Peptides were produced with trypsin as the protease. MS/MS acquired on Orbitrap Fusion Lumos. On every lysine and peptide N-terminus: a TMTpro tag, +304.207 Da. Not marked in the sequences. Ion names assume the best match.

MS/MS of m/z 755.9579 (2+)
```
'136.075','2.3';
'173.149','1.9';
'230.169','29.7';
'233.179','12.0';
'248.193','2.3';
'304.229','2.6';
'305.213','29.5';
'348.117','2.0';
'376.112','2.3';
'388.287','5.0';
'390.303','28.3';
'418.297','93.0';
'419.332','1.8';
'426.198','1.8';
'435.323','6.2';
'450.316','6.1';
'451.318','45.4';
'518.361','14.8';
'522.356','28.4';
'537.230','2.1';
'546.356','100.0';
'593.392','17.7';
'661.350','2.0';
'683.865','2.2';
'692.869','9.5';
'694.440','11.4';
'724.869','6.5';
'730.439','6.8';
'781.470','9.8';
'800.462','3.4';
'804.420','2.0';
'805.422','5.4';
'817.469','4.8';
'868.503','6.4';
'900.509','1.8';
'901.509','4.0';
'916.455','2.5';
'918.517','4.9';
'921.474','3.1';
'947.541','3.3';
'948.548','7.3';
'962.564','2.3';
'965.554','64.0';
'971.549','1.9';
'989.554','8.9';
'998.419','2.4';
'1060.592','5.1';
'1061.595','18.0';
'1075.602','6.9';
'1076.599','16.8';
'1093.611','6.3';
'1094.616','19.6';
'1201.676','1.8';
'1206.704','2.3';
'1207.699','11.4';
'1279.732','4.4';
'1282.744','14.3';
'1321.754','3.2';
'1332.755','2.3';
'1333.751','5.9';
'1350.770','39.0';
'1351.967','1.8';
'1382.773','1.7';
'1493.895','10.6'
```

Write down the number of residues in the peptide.
Residues: 9.

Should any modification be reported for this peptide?
Negative.

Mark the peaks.
451.318 y1, 522.356 y2, 593.392 y3, 694.440 y4, 781.470 y5, 868.503 y6, 965.554 y7, 1093.611 y8, 418.297 b1, 546.356 b2, 730.439 b4, 817.469 b5, 918.517 b6, 989.554 b7, 1060.592 b8, 947.541 y7-H2O, 1075.602 y8-H2O, 900.509 b6-H2O, 971.549 b7-H2O, 390.303 a1, 518.361 a2, 305.213 cleaved tag

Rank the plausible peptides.
1. LQPSSTAAK (high, 99%)

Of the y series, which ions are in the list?
y1, y2, y3, y4, y5, y6, y7 and y8.